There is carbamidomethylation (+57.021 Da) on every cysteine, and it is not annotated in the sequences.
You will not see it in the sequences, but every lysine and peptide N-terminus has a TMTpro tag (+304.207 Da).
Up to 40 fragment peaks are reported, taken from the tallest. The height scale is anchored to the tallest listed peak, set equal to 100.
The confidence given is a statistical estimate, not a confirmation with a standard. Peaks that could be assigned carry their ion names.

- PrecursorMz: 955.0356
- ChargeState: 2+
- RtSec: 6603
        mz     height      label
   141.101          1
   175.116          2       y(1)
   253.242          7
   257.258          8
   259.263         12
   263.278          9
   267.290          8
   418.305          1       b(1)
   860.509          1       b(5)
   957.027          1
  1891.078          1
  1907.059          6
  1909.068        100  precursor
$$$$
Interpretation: IIEEAPAPGINPEVR
Reliability: 60%
Observed mass: 1908.057 Da

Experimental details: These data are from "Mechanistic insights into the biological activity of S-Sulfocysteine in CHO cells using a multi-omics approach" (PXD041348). The biological material was derived from Cricetulus griseus. Experimental condition: run type: fraction series; strain: CHO-K1 GS; material: cells; extract: tryptic peptides, high pH reversed-phase fraction; fraction: fraction 2. Proteolysis was carried out with trypsin. Recorded on timsTOF Pro.